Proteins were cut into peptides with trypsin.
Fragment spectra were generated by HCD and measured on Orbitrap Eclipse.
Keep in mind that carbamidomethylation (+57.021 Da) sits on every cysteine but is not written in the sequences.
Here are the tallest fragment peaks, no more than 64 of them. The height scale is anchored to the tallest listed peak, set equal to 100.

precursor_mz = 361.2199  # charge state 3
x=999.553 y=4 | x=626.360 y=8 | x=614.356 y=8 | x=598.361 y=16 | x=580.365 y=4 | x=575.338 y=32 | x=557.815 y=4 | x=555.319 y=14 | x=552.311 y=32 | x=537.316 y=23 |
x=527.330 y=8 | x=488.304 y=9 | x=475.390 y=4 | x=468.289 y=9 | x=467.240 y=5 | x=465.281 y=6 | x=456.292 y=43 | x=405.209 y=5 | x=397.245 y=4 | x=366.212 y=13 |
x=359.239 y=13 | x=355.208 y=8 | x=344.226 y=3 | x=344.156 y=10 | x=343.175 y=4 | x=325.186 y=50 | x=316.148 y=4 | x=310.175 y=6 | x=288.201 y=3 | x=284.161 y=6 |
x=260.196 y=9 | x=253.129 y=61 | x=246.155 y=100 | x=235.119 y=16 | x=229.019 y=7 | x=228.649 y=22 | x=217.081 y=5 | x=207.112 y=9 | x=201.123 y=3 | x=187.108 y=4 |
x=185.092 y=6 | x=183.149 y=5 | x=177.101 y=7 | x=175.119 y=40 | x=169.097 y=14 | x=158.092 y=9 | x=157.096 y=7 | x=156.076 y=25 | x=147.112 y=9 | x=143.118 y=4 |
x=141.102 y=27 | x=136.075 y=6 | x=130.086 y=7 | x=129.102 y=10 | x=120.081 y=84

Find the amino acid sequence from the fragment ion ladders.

Charge 3+ and m/z 361.2199 put the neutral mass of the precursor at 1080.638 Da.

y series, C-terminal residue first, counted from water plus a proton (19.018):
y1 175.119: +156.101 = R
y2 246.155: +71.036 = A
y3 359.239: +113.084 = L/I
y4 456.292: +97.053 = P
y5 527.330: +71.038 = A
y6 614.356: +87.026 = S
Last y -> MH+ (whole peptide): 467.29 = an unread stretch

b series, N-terminal residue first, counted from a proton (1.007):
b 355.208: +354.201 = an unread stretch
b 468.289: +113.081 = L/I
b 555.319: +87.030 = S
b 626.360: +71.041 = A

Putting the steps together: <354.201>LSAPLAR. This is not a full sequence. L = Leu or Ile.

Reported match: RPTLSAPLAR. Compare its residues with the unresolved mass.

RPT weighs 354.202, for the gap of 354.201.
Its calculated mass is 1080.640 Da, and the precursor gives 1080.638.

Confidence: near certain, 99%
Annotated peaks: 158.092 = y1-NH3 | 175.119 = y1 | 228.649 = y4^2+ | 246.155 = y2 | 355.208 = b3 | 359.239 = y3 | 456.292 = y4 | 468.289 = b4 | 527.330 = y5 | 537.316 = b5-H2O | 555.319 = b5 | 614.356 = y6 | 626.360 = b6